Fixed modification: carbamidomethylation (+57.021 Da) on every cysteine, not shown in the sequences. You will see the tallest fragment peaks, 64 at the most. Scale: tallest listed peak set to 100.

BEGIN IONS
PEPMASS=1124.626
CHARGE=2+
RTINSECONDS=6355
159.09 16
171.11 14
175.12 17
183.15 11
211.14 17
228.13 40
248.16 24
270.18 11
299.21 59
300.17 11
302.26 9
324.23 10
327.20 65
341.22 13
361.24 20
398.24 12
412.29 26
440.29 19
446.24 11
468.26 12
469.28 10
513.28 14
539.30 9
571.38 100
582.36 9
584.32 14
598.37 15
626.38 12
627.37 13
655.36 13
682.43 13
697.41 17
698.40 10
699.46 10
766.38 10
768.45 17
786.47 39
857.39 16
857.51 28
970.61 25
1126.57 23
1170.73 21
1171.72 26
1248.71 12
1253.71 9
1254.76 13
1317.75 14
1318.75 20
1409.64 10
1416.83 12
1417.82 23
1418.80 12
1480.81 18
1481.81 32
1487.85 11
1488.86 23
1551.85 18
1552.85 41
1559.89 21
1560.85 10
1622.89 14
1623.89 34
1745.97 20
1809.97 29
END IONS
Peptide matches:
1. GLGVIWAAYM(ox)SLLASQPLLTK (confidence 99%)
Intensity explained: 58%
Bonds covered: 15 of 20
Order not fixed by the main ion series: G1-L2, S11-L12, S15-Q16, P17-L18, T20-K21
Interpreted peaks:
* 159.09 = imm(W)
* 171.11 = b2
* 183.15 = int(PL-CO)
* 211.14 = int(PL)
* 228.13 = b3
* 248.16 = y2
* 270.18 = int(LGV)
* 299.21 = a4
* 300.17 = int(IW)
* 324.23 = int(PLL)
* 327.20 = b4
* 361.24 = y3
* 412.29 = a5
* 440.29 = b5
* 571.38 = y5
* 626.38 = b6
* 682.43 = y6-NH3
* 697.41 = b7
* 768.45 = b8
* 786.47 = y7
* 857.51 = y8
* 970.61 = y9
* 1170.73 = y11
* 1317.75 = y12
* 1318.75 = y12+i
* 1480.81 = y13
* 1481.81 = y13+i
* 1487.85 = y14-CH4SO
* 1551.85 = y14
* 1622.89 = y15

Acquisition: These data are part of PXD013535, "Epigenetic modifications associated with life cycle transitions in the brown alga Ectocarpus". The sample comes from Ectocarpus siliculosus. Conditions of this sample: strain: Ec32; material: histones from isolated nuclei; extract: acid-extracted histones, SDS-PAGE gel band, protease digest. For digestion, trypsin was used. The mass spectrometer used was Q Exactive HF-X, with HCD as the fragmentation method.